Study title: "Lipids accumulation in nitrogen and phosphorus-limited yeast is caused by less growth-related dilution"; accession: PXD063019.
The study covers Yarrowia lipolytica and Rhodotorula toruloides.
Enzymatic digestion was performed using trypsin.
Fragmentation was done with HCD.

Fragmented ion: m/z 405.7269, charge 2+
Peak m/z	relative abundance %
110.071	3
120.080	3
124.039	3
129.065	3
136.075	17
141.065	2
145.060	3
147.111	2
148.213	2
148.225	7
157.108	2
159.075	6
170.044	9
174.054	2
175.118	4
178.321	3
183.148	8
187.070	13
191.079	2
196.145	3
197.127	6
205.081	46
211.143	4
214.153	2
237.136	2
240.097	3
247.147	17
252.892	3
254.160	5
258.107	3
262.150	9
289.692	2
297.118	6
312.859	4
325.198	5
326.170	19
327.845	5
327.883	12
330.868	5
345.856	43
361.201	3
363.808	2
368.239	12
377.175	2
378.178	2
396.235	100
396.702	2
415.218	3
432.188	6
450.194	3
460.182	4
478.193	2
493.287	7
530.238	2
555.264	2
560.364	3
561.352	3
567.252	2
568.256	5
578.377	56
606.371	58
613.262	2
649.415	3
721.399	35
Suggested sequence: RPAAPIDA
Confidence: confident, 98%
Could also be: none found
PTMs: none; Chemical formula: C35H59N11O11; Monoisotopic mass: 809.4396 Da; Precursor mass error: -0.4 ppm; Matched intensity: 64%; Bonds covered: 6 of 7; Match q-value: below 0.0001; Neutral mass: 809.439 Da; Specificity: one end was not made by the enzyme; Residues whose order the peaks leave open: R1-P2
Identified fragments: 205.081 y2, 415.218 y4, 254.160 b2, 325.198 b3, 396.235 b4, 493.287 b5, 247.147 b5(2+), 606.371 b6, 721.399 b7, 361.201 b7(2+), 187.070 y2-H2O, 237.136 b2-NH3, 368.239 a4, 578.377 a6, 183.148 int(PI-CO), 211.143 int(PI), 326.170 int(PID)